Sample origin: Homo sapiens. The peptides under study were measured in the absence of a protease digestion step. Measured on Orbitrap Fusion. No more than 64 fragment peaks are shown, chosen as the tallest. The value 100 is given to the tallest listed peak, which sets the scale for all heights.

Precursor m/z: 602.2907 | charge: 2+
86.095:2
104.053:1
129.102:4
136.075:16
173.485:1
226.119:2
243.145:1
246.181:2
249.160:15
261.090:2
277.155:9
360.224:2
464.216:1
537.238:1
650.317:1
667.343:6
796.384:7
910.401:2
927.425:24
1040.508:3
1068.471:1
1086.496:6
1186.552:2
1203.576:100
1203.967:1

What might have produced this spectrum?
YLMEGSYNKV, probability 99%

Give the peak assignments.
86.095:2 [Imm-L/I]
104.053:1 [Imm-M]
129.102:4 [?]
136.075:16 [Imm-Y]
173.485:1 [?]
226.119:2 [?]
243.145:1 [internal NK]
246.181:2 [y2]
249.160:15 [a2]
261.090:2 [internal ME]
277.155:9 [b2]
360.224:2 [y3]
464.216:1 [y8++]
537.238:1 [b4]
650.317:1 [y6-NH3]
667.343:6 [y6]
796.384:7 [y7]
910.401:2 [y8-NH3]
927.425:24 [y8]
1040.508:3 [y9]
1068.471:1 [?]
1086.496:6 [b9]
1186.552:2 [?]
1203.576:100 [precursor]
1203.967:1 [?]